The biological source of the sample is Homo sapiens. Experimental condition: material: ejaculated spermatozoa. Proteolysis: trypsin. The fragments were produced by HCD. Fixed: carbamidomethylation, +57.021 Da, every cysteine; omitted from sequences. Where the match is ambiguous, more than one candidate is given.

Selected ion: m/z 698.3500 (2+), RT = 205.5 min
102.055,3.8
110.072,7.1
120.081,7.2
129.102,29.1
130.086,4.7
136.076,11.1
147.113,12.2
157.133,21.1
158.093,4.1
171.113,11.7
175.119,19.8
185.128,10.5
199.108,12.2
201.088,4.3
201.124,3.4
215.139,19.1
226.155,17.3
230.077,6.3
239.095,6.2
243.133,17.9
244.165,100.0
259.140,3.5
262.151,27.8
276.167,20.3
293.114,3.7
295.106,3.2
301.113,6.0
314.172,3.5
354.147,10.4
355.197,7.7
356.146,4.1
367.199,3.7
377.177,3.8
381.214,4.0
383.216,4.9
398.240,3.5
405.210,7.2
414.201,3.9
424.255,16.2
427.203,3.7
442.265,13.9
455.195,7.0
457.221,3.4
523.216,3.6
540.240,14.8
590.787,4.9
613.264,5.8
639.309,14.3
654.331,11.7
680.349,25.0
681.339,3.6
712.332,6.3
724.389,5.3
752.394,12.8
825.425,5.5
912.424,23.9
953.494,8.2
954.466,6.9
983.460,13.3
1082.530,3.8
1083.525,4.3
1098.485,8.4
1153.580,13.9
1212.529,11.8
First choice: IEAETQTELSFK, 0.90
Modifications: none | Calculated mass: 1394.6929 Da | Precursor mass error: -5.4 ppm | Matched intensity: 19% | Cleavages seen: 6 of 11 | Source protein: Spermatogenesis-associated protein 7 (SPATA7, Q9P0W8) | Residues: 273-284 | Measured neutral mass: 1394.685 Da
Ions assigned: 102.055: imm E; 120.081: imm F; 129.102: y1-H2O; 130.086: y1-NH3; 147.113: y1; 215.139: a2; 243.133: b2; 314.172: b3; 381.214: y3; 724.389: y6; 953.494: y8; 1082.530: y9; 1083.525: y9 M+1; 1153.580: y10